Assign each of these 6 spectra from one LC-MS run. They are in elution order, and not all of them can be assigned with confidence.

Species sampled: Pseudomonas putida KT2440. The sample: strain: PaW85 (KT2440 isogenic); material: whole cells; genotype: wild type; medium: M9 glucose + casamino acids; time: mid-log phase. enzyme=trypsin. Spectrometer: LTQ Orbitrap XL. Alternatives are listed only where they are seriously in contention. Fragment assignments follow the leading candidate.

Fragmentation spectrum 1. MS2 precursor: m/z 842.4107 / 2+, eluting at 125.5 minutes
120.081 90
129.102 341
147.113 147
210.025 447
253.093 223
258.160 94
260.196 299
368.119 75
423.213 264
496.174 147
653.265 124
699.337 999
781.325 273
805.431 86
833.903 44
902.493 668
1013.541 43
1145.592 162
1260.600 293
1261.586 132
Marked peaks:
| m/z | ion |
|---|---|
| 120.081 | Imm-F |
| 129.102 | y1-H2O |
| 147.113 | y1 |
| 253.093 | int. HD |
| 258.160 | a2 |
| 260.196 | y2 |
| 368.119 | int. HDD |
| 423.213 | b3 |
| 496.174 | int. HDDQ |
| 653.265 | b5 |
| 699.337 | y12(2+) |
| 781.325 | b6 |
| 902.493 | y8 |
| 1145.592 | y10 |
| 1260.600 | y11 |
Best candidate: WVHDDQPPATFELK via the M+1 peak [near certain]
Taxon: Pseudomonas putida
Precursor neutral mass: 1682.807 Da (M+1 peak)

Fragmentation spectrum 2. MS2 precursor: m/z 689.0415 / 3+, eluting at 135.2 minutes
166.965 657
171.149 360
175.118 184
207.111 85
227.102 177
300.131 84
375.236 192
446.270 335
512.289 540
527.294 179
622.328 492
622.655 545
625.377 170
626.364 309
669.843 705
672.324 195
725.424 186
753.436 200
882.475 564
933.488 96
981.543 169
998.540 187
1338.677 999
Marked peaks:
| m/z | ion |
|---|---|
| 171.149 | a2 |
| 175.118 | y1 |
| 227.102 | int. PE |
| 300.131 | int. GNQ |
| 375.236 | y3 |
| 512.289 | y4 |
| 622.328 | y16(3+) |
| 625.377 | y5 |
| 626.364 | b6 |
| 669.843 | y11(2+) |
| 725.424 | b7 |
| 753.436 | y6 |
| 882.475 | y7 |
| 981.543 | y8 |
| 1338.677 | y11 |
Best candidate: VVKGNQVPEMVEQLHSIR via the M+2 peak [near certain]
Taxon: Pseudomonas putida
Precursor neutral mass: 2064.103 Da (M+2 peak)

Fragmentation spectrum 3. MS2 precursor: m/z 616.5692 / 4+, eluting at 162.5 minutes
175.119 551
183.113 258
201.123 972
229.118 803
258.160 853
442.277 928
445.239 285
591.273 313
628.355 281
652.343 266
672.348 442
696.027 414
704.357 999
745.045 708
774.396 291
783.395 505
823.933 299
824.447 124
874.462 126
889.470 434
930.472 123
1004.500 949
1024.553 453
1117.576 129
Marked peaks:
| m/z | ion |
|---|---|
| 175.119 | y1 |
| 201.123 | a2 |
| 229.118 | b2 |
| 445.239 | y8(2+) |
| 591.273 | y5 |
| 672.348 | y18(3+) |
| 696.027 | y19(3+) |
| 704.357 | y6 |
| 745.045 | y20(3+) |
| 783.395 | y21(3+) |
| 889.470 | y8 |
| 1004.500 | y9 |
| 1117.576 | y10 |
Best candidate: LDFAGDRINGVWIDGKLETADR via the M+2 peak [very likely]
Taxon: Pseudomonas putida
Precursor neutral mass: 2462.248 Da (M+2 peak)

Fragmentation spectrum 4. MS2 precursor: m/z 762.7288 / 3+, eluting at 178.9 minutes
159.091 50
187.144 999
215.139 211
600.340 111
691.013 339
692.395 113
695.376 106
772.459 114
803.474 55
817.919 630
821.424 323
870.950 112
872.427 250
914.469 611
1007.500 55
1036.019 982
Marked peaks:
| m/z | ion |
|---|---|
| 159.091 | Imm-W |
| 187.144 | a2 |
| 215.139 | b2 |
| 691.013 | y18(3+) |
| 695.376 | y12(2+) |
| 803.474 | y7 |
| 821.424 | y14(2+) |
| 870.950 | y15(2+) |
| 914.469 | y16(2+) |
| 1007.500 | y17(2+) |
| 1036.019 | y18(2+) |
Best candidate: TLGWSVHDSLRDDLPVTAFR via the M+1 peak [very likely]
Taxon: Pseudomonas putida
Precursor neutral mass: 2285.165 Da (M+1 peak)

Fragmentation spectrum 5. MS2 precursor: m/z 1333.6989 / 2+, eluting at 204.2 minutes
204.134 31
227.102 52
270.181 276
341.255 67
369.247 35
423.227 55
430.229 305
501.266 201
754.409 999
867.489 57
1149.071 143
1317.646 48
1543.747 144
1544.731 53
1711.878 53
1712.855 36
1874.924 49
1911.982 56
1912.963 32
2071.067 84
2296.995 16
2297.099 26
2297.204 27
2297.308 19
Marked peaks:
| m/z | ion |
|---|---|
| 204.134 | y2 |
| 227.102 | int. PE |
| 270.181 | b3 |
| 341.255 | a4 |
| 369.247 | b4 |
| 430.229 | y4 |
| 501.266 | y5 |
| 754.409 | y8 |
| 867.489 | y9 |
| 1149.071 | y22(2+) |
| 1711.878 | y17 |
| 1874.924 | y18 |
| 1911.982 | b18 |
| 2071.067 | y20 |
Best candidate: LGVVPEPVYGTQLQDMAIPGVAPEGK via the M+1 peak [very likely]
Taxon: Pseudomonas putida
Precursor neutral mass: 2665.383 Da (M+1 peak)

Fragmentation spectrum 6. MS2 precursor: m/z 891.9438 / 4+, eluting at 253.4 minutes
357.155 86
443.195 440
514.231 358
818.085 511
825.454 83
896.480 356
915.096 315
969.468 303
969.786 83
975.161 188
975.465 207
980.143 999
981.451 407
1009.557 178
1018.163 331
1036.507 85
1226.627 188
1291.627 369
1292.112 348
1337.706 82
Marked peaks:
| m/z | ion |
|---|---|
| 825.454 | y7 |
| 896.480 | y8 |
| 980.143 | y25(3+) |
| 1009.557 | y9 |
| 1291.627 | y22(2+) |
| 1337.706 | y12 |
Best candidate: LGVNQLPVC[+57.0215]PDYHELDDFIEAQLAAHEEVLK via the M+2 peak [toss-up]
Precursor neutral mass: 3563.746 Da (M+2 peak)